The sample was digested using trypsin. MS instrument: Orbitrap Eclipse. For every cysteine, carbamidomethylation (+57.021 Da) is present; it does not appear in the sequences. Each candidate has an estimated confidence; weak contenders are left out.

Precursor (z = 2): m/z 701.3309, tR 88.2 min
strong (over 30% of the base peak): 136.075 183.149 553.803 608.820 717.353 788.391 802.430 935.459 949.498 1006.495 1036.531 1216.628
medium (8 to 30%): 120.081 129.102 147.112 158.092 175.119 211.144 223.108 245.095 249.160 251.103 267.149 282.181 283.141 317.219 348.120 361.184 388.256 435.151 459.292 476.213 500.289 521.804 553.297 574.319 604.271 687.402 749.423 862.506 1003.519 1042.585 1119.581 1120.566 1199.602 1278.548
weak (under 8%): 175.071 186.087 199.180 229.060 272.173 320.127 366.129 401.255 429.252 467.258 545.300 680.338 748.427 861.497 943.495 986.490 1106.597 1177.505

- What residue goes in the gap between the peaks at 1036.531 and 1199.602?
  Peak-to-peak difference 163.071; matches tyrosine (Y), residue mass 163.063.

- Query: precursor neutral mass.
  The m/z less the proton mass (1.00728), all multiplied by 2, is 1400.647 Da.

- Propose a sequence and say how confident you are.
  * DSYSFDIDAAGLK: confident, 99%

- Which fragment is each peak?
  immonium Y 136.08 | y10 1036.53 | y9 949.50 | y8 802.43 | immonium F 120.08 | y7 687.40 | y6 574.32 | b3-H2O 348.12 | y3 317.22 | y5 459.29 | y11 1199.60 | y4 388.26 | b4-H2O 435.15 | y1-H2O 129.10 | y1 147.11 | a2 175.07 | b3 366.13
Another precursor seems to contribute: NAPLAFALQDADR (2+, m/z 701.36): y1 175.12 | b2 186.09 | b3 283.14 | y3 361.18 | b5 467.26 | y4 476.21 | y5 604.27 | y6 717.35 | y7 788.39 | y8 935.46 | y9 1006.50 | y10 1119.58 | y11 1216.63